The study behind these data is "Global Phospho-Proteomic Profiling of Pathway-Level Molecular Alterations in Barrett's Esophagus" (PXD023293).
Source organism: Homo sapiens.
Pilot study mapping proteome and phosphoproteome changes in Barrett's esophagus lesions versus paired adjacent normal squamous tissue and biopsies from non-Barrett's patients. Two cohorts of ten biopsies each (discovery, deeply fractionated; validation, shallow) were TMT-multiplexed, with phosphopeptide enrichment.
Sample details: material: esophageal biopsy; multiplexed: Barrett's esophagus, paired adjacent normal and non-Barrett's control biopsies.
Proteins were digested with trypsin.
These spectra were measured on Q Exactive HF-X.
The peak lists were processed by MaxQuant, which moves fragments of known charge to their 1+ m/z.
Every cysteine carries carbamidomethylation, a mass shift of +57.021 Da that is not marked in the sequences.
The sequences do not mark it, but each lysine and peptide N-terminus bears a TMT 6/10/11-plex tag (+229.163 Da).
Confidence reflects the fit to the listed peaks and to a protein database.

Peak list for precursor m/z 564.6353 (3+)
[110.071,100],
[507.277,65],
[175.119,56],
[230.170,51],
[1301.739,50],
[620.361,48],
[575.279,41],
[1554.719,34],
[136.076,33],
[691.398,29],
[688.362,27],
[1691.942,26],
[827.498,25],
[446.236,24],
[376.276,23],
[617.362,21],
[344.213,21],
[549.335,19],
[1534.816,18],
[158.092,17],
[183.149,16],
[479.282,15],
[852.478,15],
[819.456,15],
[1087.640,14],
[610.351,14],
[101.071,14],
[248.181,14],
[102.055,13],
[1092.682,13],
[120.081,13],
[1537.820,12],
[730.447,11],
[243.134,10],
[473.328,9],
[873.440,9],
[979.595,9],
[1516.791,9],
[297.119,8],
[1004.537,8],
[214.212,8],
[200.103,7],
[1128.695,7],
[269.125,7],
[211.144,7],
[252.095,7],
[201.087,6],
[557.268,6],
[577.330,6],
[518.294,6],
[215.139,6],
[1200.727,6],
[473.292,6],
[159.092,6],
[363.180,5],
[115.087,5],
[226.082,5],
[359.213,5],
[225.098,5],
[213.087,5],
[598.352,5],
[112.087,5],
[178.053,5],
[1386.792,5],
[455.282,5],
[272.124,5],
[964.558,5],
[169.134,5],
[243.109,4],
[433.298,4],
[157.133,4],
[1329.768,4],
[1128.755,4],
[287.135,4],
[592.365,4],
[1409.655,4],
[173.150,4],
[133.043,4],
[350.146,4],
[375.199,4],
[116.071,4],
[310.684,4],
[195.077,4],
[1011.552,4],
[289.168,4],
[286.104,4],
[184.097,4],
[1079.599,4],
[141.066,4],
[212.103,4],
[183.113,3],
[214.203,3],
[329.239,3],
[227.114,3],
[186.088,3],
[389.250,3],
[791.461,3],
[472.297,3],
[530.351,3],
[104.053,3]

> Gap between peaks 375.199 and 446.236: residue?
A gap of 71.037 fits alanine (A), residue mass 71.037.

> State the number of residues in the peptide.
Residue count: 13.

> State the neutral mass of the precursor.
1690.884 Da, where the mass equals 3 times (m/z − 1.00728).

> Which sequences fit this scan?
NYIAQNAIEAAER
Certainty: secure

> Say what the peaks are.
175.119  y1
375.199  y3
446.236  y4
575.279  y5
688.362  y6
873.440  y8
344.213  b1
507.277  b2
620.361  b3
691.398  b4
819.456  b5
1004.537  b7
158.092  y1-17
287.135  y2-17
557.268  y5-18
479.282  a2
592.365  a3
791.461  a5
272.124  internal EAA
101.071  Q immonium
102.055  E immonium
112.087  R-17 immonium
136.076  Y immonium
230.170  cleaved tag

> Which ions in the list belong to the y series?
y1, y3, y4, y5, y6 and y8.

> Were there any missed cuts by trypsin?
There are none.

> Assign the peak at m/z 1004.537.
Peak at m/z 1004.537, assigned b7: the first 7 residues (NYIAQNA), charge 1+.